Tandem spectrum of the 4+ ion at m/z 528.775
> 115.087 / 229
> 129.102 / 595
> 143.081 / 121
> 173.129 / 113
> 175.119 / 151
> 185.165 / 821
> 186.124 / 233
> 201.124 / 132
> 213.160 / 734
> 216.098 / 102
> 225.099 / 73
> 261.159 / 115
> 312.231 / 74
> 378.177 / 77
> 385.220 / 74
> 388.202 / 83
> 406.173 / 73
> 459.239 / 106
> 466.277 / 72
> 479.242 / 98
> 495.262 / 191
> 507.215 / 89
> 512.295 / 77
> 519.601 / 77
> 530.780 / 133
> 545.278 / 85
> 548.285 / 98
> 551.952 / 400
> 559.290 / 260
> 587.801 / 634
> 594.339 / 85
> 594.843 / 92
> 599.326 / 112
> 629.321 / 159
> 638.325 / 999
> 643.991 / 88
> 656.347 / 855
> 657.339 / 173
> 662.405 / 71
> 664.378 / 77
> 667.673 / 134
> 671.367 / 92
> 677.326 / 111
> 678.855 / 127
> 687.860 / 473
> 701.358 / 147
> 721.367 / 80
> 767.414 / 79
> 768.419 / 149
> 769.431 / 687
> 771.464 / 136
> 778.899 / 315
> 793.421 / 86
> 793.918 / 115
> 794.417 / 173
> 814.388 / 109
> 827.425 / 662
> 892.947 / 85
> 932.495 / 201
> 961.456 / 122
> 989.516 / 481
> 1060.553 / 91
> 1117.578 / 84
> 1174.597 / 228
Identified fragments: 115.087 a2; 143.081 b2; 175.119 y1; 388.202 internal-AGKM; 459.239 b5; 519.601 y12+++; 545.278 y8++; 548.285 y4; 551.952 y13+++; 638.325 y15+++; 657.339 y16+++; 677.326 y5; 721.367 y11-H2O++; 778.899 y12++; 814.388 y6; 827.425 y13++; 892.947 y14++; 961.456 y7
Candidates, best first: {"AAGKMPPEQLKFHEELMR": "99%"}
Cleavages seen: 11 of 17
Further peaks fit a co-eluting peptide: VLVTGGAGYIGSHTVR [z=3] - 213.160 b2; 312.231 b3; 512.295 y4; 599.326 y5; 656.347 y6; 769.431 y7; 932.495 y8; 989.516 y9; 1060.553 y10; 1117.578 y11; 1174.597 y12

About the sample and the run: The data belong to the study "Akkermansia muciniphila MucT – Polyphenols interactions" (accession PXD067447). The origin of the sample is Akkermansia muciniphila ATCC BAA-835. Sample details: strain: MucT (ATCC BAA-835); material: cells; medium: basal medium; treatment: vehicle control; time: 21 h. Digestion was done with trypsin. Instrument: Orbitrap Exploris 480; fragmentation: HCD.